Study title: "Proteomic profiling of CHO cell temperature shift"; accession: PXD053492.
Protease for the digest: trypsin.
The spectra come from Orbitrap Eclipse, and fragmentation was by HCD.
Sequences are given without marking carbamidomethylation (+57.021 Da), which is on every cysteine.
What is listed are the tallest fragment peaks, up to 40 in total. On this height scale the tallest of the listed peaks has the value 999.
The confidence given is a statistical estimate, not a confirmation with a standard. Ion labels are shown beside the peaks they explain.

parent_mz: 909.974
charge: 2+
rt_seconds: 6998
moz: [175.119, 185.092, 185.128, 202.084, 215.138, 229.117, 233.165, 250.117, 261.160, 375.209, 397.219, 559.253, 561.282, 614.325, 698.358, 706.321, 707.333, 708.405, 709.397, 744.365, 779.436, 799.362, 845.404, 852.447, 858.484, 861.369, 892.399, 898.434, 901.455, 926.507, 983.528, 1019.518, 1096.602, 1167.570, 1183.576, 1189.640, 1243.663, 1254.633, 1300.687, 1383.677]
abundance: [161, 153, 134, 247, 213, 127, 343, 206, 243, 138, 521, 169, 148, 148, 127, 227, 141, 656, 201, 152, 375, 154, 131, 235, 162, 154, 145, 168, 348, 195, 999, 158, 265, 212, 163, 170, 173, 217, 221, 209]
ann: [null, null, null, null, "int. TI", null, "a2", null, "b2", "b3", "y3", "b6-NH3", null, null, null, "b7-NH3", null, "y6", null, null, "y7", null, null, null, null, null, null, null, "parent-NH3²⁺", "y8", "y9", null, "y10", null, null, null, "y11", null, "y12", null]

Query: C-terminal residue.
That is leucine or isoleucine (L/I).

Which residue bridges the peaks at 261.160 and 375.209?
The gap comes to 114.049. The residue that fits is asparagine (N), residue mass 114.043.

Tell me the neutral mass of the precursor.
First m/z − 1.00728, then × 2: 1817.933 Da.

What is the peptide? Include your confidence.
FLNSGGFIGFAPTIHQI, probability 99%